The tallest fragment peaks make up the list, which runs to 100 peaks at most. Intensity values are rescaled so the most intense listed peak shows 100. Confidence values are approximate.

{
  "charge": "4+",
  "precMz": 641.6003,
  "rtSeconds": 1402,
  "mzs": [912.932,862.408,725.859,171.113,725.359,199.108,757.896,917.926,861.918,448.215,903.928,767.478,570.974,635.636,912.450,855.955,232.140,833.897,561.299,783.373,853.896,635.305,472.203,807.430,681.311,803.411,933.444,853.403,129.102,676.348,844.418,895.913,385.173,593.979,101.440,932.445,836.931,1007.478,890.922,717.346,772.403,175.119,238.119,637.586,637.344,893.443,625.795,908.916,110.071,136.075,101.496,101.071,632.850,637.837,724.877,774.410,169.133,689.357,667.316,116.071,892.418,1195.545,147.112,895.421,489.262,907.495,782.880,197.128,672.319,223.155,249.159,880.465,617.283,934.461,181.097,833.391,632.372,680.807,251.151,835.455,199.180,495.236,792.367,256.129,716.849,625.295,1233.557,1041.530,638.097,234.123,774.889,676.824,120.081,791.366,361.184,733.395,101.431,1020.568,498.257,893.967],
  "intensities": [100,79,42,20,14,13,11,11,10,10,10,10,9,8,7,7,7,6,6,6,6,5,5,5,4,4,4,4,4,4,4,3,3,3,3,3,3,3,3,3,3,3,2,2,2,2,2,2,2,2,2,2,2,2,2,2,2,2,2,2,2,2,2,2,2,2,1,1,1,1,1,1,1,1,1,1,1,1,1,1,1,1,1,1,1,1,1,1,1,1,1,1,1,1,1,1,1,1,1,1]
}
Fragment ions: nothing assigned
Peptide: none found
Neutral mass: 2562.372 Da

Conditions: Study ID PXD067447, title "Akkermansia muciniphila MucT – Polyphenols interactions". Material from Akkermansia muciniphila ATCC BAA-835 was analysed. Protein cleavage by trypsin. Mass spectrometer: Orbitrap Exploris 480. Fragmentation method: HCD.